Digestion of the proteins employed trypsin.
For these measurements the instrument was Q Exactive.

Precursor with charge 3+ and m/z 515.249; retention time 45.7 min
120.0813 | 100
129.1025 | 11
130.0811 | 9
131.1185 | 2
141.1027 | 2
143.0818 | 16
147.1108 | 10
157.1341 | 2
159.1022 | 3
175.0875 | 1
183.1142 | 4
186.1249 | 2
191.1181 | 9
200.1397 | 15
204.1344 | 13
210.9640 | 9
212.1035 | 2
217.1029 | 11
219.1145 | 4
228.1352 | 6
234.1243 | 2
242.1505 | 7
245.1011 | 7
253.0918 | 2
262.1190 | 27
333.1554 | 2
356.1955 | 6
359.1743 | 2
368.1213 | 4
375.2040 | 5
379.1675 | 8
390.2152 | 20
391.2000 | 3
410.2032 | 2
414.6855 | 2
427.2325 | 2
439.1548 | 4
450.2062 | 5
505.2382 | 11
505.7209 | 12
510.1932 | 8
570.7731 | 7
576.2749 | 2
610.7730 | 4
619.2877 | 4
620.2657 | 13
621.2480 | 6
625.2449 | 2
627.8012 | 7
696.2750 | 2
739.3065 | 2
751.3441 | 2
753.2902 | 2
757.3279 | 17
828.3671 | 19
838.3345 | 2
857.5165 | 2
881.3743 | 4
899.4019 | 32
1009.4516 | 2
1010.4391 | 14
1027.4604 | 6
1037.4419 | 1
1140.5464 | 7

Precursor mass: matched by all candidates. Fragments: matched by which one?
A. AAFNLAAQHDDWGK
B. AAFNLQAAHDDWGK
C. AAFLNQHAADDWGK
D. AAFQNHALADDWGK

(B)
Totals of matched b and y ions: 12 for A, 16 for B, 10 for C and 7 for D.

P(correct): 0.99
Fragment assignments:
120.0813 F immonium
129.1025 y1-H2O+
143.0818 b2+
147.1108 y1+
186.1249 y2-H2O+
191.1181 int. AF-CO
200.1397 int. NL-CO
204.1344 y2+
219.1145 int. AF
228.1352 int. NL
234.1243 int. FN-CO
242.1505 int. LQ
253.0918 int. HD
262.1190 int. FN
333.1554 int. AFN
356.1955 int. NLQ
368.1213 int. HDD
375.2040 int. FNL
379.1675 y6++
390.2152 y3+
414.6855 y7++
427.2325 int. NLQA
439.1548 int. AHDD
450.2062 y8++
505.2382 y4+
505.7209 y9-NH3++
570.7731 y10++
619.2877 y11-NH3++
620.2657 y5+
627.8012 y11++
757.3279 y6+
828.3671 y7+
899.4019 y8+
1009.4516 y9-H2O+
1010.4391 y9-NH3+
1027.4604 y9+
1140.5464 y10+